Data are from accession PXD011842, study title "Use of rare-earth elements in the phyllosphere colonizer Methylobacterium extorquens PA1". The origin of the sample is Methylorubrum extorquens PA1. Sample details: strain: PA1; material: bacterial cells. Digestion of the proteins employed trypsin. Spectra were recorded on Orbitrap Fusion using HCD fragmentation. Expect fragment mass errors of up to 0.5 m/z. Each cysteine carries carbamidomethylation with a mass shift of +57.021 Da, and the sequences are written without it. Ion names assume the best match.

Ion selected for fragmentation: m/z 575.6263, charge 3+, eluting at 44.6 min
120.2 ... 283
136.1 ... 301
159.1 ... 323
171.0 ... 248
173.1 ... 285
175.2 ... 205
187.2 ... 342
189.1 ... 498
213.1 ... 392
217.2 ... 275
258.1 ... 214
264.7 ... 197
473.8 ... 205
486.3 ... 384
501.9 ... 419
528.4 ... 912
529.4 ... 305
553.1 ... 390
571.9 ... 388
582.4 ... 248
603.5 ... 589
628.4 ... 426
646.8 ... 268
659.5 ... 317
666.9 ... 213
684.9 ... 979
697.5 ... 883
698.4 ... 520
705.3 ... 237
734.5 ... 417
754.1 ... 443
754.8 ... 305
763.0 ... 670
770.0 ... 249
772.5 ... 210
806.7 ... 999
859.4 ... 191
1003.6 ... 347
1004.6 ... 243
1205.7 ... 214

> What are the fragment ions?
- 175.2: y1
- 528.4: y4
- 264.7: y4^2+
- 659.5: y5
- 772.5: y6
- 859.4: y7
- 473.8: y8^2+
- 1003.6: y9
- 553.1: y10^2+
- 1205.7: y11
- 603.5: y11^2+
- 705.3: y13^2+
- 763.0: y14^2+
- 806.7: y15^2+
- 173.1: a2
- 120.2: imm F
- 529.4: y4 isotope
- 1004.6: y9 isotope

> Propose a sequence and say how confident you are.
LSDGFTTGSSIMPQKR (very high)

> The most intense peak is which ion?
m/z 806.7 is assigned as y15^2+, that is, the last 15 residues (SDGFTTGSSIMPQKR), charge 2+.